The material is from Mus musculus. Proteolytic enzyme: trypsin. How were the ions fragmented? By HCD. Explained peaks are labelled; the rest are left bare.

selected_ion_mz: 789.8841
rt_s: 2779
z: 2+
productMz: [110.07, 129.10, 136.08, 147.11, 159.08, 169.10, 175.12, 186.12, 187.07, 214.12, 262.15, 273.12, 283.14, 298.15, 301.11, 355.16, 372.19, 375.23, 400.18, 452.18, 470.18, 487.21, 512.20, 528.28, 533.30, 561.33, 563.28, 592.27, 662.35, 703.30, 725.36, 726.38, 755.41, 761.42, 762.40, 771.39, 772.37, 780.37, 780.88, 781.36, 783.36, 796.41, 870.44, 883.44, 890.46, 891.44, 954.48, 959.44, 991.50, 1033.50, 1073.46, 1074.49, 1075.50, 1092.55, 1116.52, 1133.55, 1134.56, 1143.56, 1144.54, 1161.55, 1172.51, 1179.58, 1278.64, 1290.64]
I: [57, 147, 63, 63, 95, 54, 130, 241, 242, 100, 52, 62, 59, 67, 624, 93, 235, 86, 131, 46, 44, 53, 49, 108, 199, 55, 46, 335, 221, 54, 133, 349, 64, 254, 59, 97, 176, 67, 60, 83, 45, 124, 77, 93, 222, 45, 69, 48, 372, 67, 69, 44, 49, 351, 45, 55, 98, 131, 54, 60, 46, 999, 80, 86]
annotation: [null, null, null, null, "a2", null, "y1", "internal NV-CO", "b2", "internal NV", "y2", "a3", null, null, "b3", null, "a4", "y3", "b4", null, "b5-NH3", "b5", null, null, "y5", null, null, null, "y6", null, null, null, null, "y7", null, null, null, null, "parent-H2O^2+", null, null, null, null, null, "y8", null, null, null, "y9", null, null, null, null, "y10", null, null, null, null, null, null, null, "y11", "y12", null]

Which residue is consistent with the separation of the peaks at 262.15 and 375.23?
The match is leucine or isoleucine (L/I): gap 113.08, residue mass 113.08.

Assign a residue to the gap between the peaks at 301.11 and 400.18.
Difference 99.07, in line with valine (V) (residue mass 99.07).

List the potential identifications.
GENVSTTEVEGTLSR
Assignment confidence: 0.99
Alternatives: -